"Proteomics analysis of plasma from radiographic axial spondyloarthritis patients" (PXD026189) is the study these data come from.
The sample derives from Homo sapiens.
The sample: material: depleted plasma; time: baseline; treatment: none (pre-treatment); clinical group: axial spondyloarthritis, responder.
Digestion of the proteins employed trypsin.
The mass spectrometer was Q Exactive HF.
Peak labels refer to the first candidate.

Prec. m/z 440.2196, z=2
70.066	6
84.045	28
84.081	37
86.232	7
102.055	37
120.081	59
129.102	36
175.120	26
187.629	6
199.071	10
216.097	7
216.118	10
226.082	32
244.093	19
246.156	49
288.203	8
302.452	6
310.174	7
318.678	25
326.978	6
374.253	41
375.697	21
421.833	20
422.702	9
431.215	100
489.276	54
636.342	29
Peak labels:
y1 +R 175.120
y2 +A 246.156
y3 +K 374.253
y4 +D 489.276
y5 +F 636.342
y5^2+ 318.678
y6^2+ +N 375.697
b2 +EN 244.093
b2-18 226.082
a1 102.055
a2 216.097
p-18^2+ 431.215
Imm-E-18 84.045
Imm-K-17 84.081
Imm-F 120.081
Suggested sequence: ENFDKAR (prob. 0.99)
Modifications: none
Calculated mass: 878.4246 Da
Share of listed intensity explained: 81%
Cleavages seen: 6 of 6
Neutral mass: 878.425 Da